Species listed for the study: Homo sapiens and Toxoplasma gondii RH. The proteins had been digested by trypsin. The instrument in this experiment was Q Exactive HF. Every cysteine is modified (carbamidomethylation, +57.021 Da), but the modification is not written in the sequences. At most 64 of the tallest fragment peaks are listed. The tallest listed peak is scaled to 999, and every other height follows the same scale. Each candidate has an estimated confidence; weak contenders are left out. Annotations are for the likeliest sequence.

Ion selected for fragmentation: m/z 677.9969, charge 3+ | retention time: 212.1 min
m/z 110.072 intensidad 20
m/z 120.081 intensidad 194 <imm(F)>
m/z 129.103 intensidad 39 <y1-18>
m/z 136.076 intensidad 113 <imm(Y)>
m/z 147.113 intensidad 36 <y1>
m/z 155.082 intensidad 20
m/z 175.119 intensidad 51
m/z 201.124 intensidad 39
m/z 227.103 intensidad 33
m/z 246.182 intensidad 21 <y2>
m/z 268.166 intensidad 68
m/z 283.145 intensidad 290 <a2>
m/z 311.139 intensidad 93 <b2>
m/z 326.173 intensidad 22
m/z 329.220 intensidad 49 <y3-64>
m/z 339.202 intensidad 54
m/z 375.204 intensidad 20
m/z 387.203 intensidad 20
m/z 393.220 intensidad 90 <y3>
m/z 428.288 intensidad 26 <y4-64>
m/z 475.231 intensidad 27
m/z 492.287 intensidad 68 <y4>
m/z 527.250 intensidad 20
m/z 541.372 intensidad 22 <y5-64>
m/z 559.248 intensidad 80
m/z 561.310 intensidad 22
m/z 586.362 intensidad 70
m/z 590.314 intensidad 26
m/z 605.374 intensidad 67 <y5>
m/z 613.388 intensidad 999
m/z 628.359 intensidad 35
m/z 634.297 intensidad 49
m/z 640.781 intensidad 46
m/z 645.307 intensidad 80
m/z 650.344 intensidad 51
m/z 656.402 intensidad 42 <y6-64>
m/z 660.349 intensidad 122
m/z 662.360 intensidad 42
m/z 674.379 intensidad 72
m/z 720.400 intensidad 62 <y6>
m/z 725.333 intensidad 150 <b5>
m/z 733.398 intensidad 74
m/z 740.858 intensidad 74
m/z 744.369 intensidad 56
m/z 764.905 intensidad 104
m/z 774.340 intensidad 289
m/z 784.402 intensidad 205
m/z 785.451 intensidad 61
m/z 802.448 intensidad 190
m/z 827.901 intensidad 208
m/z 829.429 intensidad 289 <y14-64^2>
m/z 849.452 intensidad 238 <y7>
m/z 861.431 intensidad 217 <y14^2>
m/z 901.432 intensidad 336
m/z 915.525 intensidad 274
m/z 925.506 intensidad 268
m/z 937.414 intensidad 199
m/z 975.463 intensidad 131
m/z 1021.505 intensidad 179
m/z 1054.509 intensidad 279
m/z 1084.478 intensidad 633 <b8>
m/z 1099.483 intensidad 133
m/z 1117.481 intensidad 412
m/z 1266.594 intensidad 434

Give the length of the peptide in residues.
A total of 16 residues.

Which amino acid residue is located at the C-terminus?
Lysine, i.e. K.

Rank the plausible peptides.
FYEERFPDVEDLVM[Oxidation]VK
How sure: 0.99

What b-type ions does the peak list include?
b2, b5 and b8.

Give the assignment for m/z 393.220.
The ion at m/z 393.220 is y3, corresponding to the last 3 residues (MVK), charge 1+.

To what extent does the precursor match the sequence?
Since the calculated m/z is 677.9959, the error works out to +1.4 ppm.

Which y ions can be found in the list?
y1, y2, y3, y4, y5, y6, y7 and y14.